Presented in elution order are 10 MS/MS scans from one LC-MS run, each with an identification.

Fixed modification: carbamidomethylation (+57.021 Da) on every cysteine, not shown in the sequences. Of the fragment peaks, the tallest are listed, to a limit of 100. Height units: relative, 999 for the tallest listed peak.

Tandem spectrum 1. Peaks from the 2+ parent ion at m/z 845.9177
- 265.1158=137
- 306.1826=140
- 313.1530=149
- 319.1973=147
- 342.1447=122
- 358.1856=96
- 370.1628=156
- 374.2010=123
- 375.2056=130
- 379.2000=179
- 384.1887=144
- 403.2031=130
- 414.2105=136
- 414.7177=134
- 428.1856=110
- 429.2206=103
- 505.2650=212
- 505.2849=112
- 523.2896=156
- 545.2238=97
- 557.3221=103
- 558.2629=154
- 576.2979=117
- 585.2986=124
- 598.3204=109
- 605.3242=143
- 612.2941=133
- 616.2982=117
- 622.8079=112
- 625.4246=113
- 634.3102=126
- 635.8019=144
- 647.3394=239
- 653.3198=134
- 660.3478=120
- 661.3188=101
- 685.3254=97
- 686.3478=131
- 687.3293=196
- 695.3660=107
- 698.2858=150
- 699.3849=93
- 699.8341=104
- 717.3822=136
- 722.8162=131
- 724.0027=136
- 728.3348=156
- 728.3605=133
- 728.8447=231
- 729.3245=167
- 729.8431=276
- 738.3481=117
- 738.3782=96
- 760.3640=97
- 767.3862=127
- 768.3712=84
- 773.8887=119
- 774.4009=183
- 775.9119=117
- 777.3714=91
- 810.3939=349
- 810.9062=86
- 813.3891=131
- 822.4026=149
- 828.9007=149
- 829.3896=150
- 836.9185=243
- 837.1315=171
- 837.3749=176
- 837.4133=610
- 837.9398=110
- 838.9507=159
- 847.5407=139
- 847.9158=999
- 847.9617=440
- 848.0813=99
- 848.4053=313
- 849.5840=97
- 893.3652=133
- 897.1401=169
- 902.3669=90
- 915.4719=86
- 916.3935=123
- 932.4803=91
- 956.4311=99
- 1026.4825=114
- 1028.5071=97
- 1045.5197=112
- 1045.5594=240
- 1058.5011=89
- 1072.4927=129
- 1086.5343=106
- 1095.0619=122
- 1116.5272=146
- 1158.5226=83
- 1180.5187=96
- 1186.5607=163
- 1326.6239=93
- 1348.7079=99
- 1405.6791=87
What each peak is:
y3 319.1973
b5-H2O 384.1887
y5 505.2650
y10 2+ 523.2896
b11 2+ 558.2629
y6 576.2979
y7 647.3394
y13-NH3 2+ 686.3478
b15-H2O 2+ 728.3348
b15-NH3 2+ 728.8447
y14-NH3 2+ 729.8431
y14 2+ 738.3782
y16 2+ 810.3939
prec-H2O 2+ 836.9185
prec-NH3 2+ 837.4133
y9 932.4803
b10-H2O 1026.4825
y10 1045.5594
b12 1186.5607
Plausible peptides: {"ASGSVEDLREAAGETAK": "99%"}
Elemental formula: C68H115N21O29 | Observed mass: 1689.821 Da

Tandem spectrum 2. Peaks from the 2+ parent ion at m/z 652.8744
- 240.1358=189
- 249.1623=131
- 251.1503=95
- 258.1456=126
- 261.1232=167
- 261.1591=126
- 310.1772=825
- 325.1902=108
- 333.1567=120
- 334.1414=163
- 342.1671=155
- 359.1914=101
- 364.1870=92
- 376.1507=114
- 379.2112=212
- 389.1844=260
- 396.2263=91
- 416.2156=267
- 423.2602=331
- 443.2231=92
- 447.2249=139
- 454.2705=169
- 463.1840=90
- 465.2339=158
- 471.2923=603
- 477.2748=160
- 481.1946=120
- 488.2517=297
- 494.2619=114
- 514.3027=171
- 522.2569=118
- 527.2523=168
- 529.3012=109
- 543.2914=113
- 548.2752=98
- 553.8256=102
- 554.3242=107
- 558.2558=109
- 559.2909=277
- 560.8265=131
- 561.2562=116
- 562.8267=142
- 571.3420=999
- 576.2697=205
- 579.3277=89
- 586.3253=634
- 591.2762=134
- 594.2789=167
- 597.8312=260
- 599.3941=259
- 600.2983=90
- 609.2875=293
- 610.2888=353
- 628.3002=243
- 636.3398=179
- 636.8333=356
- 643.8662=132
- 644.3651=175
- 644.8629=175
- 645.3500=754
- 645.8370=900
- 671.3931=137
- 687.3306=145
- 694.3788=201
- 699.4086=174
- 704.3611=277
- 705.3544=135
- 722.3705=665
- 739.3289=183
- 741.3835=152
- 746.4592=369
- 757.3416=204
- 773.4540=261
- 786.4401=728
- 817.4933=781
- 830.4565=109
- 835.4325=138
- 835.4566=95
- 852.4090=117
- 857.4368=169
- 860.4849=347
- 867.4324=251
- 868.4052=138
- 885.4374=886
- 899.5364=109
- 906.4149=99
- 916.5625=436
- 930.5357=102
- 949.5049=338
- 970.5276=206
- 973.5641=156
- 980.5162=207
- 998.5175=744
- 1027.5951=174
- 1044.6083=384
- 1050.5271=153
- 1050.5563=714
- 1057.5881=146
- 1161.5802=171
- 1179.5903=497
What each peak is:
b2 261.1232
y2 261.1591
int PQV 325.1902
b3 389.1844
int PQVA 396.2263
y4-NH3 454.2705
y4 471.2923
b4 488.2517
y9-NH3 2+ 514.3027
int PQVAF 543.2914
b5 559.2909
y10-NH3 2+ 562.8267
y10 2+ 571.3420
y5 599.3941
prec-H2O 2+ 643.8662
prec-NH3 2+ 644.3651
prec-NH3 2+ isotope 644.8629
int PQVAFK 671.3931
y6 746.4592
y7 817.4933
y8-NH3 899.5364
y8 916.5625
y9-NH3 1027.5951
b9 1044.6083
Plausible peptides: {"YPQVAFKPINK": "99%"}
Elemental formula: C63H97N15O15 | Observed mass: 1303.734 Da

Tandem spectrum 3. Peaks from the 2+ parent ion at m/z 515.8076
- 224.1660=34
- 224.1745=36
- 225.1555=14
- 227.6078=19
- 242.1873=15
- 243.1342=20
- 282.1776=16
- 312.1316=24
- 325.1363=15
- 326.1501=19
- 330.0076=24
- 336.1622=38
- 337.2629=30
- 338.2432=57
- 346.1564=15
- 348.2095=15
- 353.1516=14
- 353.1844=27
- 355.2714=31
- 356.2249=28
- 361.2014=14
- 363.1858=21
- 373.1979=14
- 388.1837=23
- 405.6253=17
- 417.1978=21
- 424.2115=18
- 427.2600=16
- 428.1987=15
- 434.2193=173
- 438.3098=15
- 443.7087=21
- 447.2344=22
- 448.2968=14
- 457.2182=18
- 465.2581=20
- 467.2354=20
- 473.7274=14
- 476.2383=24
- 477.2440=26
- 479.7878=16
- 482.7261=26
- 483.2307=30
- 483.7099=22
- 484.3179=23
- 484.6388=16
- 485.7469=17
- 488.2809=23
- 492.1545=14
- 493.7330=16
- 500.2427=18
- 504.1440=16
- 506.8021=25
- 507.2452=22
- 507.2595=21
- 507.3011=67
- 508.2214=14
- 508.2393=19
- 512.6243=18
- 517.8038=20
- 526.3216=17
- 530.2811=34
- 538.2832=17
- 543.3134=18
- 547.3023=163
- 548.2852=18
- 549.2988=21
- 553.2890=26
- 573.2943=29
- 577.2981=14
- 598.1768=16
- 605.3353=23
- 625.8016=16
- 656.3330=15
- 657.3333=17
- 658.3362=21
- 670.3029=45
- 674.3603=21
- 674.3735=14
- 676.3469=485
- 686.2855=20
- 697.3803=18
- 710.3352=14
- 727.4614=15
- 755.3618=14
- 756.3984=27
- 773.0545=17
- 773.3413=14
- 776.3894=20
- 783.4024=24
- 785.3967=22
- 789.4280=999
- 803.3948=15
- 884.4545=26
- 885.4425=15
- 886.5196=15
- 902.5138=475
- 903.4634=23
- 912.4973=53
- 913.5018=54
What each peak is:
b2-H2O 224.1745
b2 242.1873
int LE 243.1342
b3-H2O 337.2629
b3-NH3 338.2432
y3-NH3 346.1564
b3 355.2714
y3 363.1858
y4-NH3 417.1978
y4 434.2193
b4 484.3179
prec-H2O 2+ 506.8021
prec-NH3 2+ 507.3011
y5-NH3 530.2811
y5 547.3023
y6-H2O 658.3362
y6 676.3469
y7 789.4280
y8 902.5138
Plausible peptides: {"KLLELAGMR": "99%"}
Elemental formula: C45H83N13O12S | Observed mass: 1029.601 Da

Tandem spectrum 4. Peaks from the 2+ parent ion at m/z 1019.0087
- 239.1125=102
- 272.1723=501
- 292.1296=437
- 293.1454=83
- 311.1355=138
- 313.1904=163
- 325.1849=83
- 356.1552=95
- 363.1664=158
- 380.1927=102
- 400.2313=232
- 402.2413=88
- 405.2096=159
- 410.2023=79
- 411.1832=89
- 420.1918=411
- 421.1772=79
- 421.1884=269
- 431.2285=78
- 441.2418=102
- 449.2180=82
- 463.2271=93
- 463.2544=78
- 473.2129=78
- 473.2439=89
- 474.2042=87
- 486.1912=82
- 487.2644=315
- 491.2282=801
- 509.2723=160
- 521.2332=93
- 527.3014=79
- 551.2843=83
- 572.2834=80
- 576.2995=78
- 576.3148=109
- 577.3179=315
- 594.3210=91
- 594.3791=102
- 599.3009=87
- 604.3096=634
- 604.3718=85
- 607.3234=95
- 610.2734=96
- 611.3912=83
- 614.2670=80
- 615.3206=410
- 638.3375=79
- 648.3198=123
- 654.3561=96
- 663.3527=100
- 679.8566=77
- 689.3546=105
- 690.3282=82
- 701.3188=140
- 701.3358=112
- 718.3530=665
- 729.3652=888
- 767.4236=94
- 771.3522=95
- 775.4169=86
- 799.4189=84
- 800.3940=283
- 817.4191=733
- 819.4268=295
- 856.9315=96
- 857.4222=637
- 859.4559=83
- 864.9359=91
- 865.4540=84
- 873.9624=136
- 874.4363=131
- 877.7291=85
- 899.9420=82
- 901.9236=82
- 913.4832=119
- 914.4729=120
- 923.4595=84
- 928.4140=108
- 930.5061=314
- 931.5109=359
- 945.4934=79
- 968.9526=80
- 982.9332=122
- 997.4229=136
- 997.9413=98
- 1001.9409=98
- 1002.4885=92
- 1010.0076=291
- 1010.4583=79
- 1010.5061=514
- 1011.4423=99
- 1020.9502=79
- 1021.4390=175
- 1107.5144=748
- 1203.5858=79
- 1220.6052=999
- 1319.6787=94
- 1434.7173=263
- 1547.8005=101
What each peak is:
y2 272.1723
b2 292.1296
int QAI 313.1904
y3 400.2313
b3 420.1918
a4 463.2271
int VLSY 463.2544
b4-H2O 473.2129
b4-NH3 474.2042
y4 487.2644
b4 491.2282
a5 576.3148
b5 604.3096
y5 615.3206
b6 718.3530
y6 729.3652
b7-H2O 799.4189
b7-NH3 800.3940
b7 817.4191
y7 857.4222
y15-NH3 2+ 864.9359
b8-NH3 913.4832
b8 930.5061
b8 isotope 931.5109
prec-H2O 2+ 1010.0076
prec-NH3 2+ 1010.5061
y9 1107.5144
y10-NH3 1203.5858
y10 1220.6052
y11 1319.6787
Plausible peptides: {"YQQAINVLSYQNQSQPR": "99%"}
Elemental formula: C88H137N27O29 | Observed mass: 2036.003 Da

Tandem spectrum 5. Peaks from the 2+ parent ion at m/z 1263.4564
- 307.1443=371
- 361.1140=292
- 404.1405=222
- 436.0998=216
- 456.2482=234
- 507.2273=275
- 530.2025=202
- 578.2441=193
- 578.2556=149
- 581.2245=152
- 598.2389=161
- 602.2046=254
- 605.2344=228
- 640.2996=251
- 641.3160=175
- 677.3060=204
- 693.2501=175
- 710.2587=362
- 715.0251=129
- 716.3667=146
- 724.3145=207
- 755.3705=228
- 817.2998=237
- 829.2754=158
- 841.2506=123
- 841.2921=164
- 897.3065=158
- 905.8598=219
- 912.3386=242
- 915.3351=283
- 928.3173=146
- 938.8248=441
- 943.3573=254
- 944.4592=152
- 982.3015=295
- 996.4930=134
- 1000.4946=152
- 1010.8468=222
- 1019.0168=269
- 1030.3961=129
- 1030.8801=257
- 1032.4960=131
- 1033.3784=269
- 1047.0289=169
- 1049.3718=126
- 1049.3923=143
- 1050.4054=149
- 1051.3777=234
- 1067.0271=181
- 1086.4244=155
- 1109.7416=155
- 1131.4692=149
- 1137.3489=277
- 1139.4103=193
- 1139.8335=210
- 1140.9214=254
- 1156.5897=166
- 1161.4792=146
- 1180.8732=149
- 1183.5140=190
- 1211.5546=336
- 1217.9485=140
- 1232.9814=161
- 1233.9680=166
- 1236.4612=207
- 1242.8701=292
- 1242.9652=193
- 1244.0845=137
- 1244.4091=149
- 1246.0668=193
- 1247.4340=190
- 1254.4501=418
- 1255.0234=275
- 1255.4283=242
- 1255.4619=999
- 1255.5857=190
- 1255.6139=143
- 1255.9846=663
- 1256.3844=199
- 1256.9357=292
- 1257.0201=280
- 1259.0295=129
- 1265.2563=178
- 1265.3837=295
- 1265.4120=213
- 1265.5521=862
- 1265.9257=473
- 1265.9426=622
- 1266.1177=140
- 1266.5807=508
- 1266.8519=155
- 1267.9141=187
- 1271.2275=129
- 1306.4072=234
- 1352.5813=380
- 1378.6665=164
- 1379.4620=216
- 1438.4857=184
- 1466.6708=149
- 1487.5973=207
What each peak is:
y2 307.1443
y4 507.2273
b5 581.2245
y5-NH3 605.2344
b6 710.2587
b7 841.2921
b8 912.3386
b9 1049.3923
y18 2+ 1139.4103
prec-H2O 2+ 1254.4501
Plausible peptides: {"[Gln->pyro-Glu]-QHMSNEMAHYACDCWDAECK": "90%"}
Elemental formula: C102H144N30O36S5 | Observed mass: 2524.898 Da

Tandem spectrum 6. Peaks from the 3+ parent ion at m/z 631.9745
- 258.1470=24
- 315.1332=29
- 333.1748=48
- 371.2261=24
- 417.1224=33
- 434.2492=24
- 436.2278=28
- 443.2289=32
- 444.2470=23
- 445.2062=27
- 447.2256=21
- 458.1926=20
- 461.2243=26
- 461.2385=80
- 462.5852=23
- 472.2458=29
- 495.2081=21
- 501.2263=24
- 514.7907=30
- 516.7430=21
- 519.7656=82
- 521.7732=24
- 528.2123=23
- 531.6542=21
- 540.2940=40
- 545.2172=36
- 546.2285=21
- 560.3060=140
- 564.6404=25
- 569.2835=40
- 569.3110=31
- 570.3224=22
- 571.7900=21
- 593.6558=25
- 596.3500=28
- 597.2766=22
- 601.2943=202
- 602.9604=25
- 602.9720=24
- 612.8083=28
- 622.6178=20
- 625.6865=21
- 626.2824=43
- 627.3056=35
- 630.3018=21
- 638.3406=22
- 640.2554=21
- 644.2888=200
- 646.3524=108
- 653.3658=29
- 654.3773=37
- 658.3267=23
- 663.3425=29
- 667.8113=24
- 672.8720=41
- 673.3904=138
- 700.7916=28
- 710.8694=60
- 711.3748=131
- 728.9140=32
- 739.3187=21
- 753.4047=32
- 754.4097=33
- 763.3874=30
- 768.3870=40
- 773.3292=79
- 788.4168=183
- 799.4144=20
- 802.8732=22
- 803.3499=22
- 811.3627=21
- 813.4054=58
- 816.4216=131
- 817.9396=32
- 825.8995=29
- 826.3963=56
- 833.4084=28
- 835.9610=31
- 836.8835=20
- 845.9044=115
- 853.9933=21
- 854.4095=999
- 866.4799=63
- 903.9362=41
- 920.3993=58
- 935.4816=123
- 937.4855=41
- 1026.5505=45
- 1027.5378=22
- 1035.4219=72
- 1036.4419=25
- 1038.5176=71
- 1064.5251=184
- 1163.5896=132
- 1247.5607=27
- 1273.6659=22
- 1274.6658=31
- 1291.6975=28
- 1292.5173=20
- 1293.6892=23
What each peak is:
y2-H2O 258.1470
int QGE 315.1332
y3 333.1748
y4-H2O 443.2289
y4 461.2385
y5 560.3060
y11 2+ 646.3524
b12 2+ 667.8113
y6 673.3904
y12 2+ 710.8694
y13 2+ 768.3870
y7 788.4168
y14 2+ 825.8995
y14 2+ isotope 826.3963
y15-NH3 2+ 845.9044
y15 2+ 854.4095
y16 2+ 903.9362
y8 935.4816
y9 1064.5251
y10 1163.5896
y11-H2O 1273.6659
y11-NH3 1274.6658
y11 1291.6975
Plausible peptides: {"SVGDDEKVEFDIVQGEK": "99%"}
Elemental formula: C81H128N20O32 | Observed mass: 1892.902 Da

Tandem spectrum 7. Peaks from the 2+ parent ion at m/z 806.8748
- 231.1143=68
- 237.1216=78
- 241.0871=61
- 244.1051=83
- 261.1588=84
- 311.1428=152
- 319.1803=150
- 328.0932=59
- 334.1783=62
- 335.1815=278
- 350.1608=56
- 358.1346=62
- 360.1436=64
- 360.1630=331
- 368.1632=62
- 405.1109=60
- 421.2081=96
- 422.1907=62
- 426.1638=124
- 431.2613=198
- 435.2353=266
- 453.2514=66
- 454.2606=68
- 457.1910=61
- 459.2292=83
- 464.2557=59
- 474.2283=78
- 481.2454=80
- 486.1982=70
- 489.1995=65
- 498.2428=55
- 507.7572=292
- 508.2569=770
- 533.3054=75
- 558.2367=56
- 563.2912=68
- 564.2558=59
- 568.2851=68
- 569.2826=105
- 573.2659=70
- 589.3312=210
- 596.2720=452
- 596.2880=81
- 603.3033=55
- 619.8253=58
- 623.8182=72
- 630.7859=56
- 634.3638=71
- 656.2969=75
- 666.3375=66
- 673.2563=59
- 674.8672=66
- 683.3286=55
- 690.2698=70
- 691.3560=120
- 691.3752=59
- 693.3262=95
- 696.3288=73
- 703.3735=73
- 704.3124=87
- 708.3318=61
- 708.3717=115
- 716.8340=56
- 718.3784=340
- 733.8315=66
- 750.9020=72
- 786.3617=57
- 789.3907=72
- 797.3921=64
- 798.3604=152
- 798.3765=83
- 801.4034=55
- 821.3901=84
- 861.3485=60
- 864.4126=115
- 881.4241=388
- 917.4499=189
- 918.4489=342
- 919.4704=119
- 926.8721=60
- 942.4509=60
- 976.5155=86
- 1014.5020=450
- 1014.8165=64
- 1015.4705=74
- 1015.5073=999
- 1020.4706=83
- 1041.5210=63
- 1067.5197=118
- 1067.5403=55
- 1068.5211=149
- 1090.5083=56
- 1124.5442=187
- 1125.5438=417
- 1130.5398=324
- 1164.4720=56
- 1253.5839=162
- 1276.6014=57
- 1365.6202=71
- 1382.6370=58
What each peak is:
b2 231.1143
b3 360.1630
y4 431.2613
b4 489.1995
y6 589.3312
y7 718.3784
prec-NH3 2+ 798.3604
y8-NH3 864.4126
y8 881.4241
y9 1067.5197
y9 isotope 1068.5211
y10 1124.5442
b10-H2O 1164.4720
y11 1253.5839
y12-NH3 1365.6202
y12 1382.6370
Plausible peptides: {"MVEEGWYEGTLNGK": "99%"}
Elemental formula: C71H105N17O24S | Observed mass: 1611.735 Da
Probably mixed in: LGYFDPPEQQPYR/2 at m/z 805.39, with b3 334.1783, y3 435.2353, b4 481.2454, y4 563.2912, b5 596.2720, y5 691.3560, b6 693.3262, y7 917.4499, y8 1014.5020, y10 1276.6014

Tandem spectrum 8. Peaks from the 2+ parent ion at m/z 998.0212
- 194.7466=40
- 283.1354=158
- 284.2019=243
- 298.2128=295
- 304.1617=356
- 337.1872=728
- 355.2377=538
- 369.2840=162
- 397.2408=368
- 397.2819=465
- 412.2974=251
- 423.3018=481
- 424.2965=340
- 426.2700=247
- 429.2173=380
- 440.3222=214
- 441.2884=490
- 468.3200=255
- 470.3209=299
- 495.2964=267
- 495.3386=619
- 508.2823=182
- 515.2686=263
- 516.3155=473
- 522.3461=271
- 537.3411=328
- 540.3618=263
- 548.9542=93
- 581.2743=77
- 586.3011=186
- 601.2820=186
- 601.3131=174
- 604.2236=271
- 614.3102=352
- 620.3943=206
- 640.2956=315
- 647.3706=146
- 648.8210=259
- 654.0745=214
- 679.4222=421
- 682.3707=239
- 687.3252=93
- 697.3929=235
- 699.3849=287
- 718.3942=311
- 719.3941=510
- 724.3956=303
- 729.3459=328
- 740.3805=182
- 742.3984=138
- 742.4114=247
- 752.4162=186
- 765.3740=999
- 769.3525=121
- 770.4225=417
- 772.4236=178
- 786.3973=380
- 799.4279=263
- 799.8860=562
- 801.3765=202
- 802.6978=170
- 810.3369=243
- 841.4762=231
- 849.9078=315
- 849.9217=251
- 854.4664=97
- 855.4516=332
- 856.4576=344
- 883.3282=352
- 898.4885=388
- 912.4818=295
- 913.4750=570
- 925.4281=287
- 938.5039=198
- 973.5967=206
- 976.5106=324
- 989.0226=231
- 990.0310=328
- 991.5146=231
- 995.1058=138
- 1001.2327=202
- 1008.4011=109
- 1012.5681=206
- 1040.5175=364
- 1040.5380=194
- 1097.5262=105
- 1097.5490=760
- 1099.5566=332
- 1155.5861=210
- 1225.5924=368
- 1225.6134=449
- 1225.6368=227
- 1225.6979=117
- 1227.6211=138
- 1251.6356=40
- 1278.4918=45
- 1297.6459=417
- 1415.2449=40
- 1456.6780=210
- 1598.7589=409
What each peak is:
b3 298.2128
y2 304.1617
int ALVA 355.2377
a4 369.2840
b4 397.2819
a5 440.3222
b5 468.3200
y4 516.3155
y13 2+ 648.8210
b7 699.3849
y6 718.3942
b8-H2O 752.4162
b8 770.4225
y16 2+ 799.8860
b9 841.4762
y7 855.4516
y7 isotope 856.4576
b10 898.4885
y8 912.4818
prec-H2O 2+ 989.0226
y9 1040.5380
y10 1097.5490
y12 1225.6134
y14 1456.6780
y16 1598.7589
Plausible peptides: {"LALVAACAAGGQGHAMLVER": "99%"}
Elemental formula: C84H143N27O25S2 | Observed mass: 1994.028 Da

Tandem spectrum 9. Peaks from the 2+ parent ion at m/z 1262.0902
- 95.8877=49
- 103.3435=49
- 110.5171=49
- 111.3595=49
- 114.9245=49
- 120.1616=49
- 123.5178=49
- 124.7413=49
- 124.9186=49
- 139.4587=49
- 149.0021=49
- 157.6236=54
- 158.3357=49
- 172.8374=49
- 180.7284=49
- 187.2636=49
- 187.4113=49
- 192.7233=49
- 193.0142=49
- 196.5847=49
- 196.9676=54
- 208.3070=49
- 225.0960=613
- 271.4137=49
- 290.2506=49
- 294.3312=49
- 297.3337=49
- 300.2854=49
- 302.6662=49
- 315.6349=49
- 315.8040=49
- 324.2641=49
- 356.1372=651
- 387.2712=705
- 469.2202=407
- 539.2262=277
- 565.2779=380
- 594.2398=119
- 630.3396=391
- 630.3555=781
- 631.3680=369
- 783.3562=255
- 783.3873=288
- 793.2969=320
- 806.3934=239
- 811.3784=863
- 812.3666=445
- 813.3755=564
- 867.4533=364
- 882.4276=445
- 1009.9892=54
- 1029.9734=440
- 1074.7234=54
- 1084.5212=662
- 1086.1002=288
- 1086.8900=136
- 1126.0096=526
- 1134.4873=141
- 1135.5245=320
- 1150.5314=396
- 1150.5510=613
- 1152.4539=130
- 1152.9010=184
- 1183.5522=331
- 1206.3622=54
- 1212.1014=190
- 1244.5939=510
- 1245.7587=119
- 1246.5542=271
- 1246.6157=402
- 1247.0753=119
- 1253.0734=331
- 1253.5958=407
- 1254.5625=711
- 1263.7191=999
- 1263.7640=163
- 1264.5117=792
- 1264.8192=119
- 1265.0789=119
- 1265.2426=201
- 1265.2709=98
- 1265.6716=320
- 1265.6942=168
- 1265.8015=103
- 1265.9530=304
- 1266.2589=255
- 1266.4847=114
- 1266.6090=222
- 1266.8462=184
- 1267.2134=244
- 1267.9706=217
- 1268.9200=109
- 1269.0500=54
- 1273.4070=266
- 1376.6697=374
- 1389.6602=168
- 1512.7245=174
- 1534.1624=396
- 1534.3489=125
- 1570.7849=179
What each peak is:
b3 356.1372
y3 387.2712
b4 469.2202
y5 630.3555
b7 811.3784
y18 2+ 1084.5212
prec-H2O 2+ 1253.0734
b12 1389.6602
y12 1512.7245
Plausible peptides: {"AHM[Oxidation]IDNIAEHLQQCTDQDIVR": "85%", "AH[Oxidation]MIDNIAEHLQQCTDQDIVR": "5%"}
Localization is not certain.
Elemental formula: C103H167N33O37S2 | Observed mass: 2522.166 Da

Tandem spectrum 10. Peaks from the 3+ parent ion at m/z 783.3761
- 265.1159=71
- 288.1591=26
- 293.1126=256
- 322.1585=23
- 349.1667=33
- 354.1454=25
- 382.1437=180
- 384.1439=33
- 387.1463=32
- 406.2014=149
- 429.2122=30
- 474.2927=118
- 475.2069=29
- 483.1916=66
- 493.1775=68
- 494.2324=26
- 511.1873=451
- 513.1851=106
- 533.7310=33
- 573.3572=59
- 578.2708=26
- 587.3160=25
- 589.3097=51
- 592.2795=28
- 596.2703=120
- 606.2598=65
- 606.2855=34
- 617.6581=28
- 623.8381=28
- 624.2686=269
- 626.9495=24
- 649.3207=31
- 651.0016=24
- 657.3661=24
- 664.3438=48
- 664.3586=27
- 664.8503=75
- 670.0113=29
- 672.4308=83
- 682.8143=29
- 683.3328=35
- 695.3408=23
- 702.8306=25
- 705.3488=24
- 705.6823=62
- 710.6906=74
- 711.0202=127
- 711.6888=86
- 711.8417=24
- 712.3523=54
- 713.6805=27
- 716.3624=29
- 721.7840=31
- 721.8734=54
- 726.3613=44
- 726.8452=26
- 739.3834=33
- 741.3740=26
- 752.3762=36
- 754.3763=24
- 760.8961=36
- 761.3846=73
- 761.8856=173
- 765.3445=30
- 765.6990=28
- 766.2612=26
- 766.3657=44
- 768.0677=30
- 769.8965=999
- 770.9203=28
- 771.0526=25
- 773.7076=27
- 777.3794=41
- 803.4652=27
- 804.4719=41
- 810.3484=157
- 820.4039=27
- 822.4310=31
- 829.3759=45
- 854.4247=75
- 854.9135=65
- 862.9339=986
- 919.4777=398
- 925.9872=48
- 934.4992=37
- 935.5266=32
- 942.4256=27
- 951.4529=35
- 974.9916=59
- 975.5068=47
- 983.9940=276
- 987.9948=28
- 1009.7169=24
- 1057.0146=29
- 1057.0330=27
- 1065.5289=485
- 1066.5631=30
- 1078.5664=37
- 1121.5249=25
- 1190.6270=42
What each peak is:
int YE-CO 265.1159
int YE 293.1126
a3 354.1454
b3 382.1437
int EIW 429.2122
y4 474.2927
a4 483.1916
b4-H2O 493.1775
b4 511.1873
y5 573.3572
int YEIW 592.2795
a5 596.2703
b5-H2O 606.2598
b5 624.2686
y11 2+ 664.3438
y11 2+ isotope 664.8503
y6 672.4308
y17 3+ 710.6906
y17 3+ isotope 711.0202
y12-H2O 2+ 712.3523
y13-H2O 2+ 760.8961
y13-NH3 2+ 761.3846
y13 2+ 769.8965
prec-H2O 3+ 777.3794
y7 803.4652
b6 810.3484
y14-NH3 2+ 854.4247
y14 2+ 862.9339
y15 2+ 919.4777
y8 934.4992
y16-H2O 2+ 974.9916
y16 2+ 983.9940
y17-NH3 2+ 1057.0146
y17 2+ 1065.5289
y10 1190.6270
Plausible peptides: {"SMYEIWPNHQQMMVVLVDK": "99%"}
Elemental formula: C105H162N26O29S3 | Observed mass: 2347.106 Da

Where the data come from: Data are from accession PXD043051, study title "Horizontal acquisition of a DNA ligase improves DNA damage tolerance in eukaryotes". The origin of the sample is Adineta vaga. The sample: material: whole animal soluble protein extract. Enzyme: trypsin. The spectra were recorded on timsTOF Pro.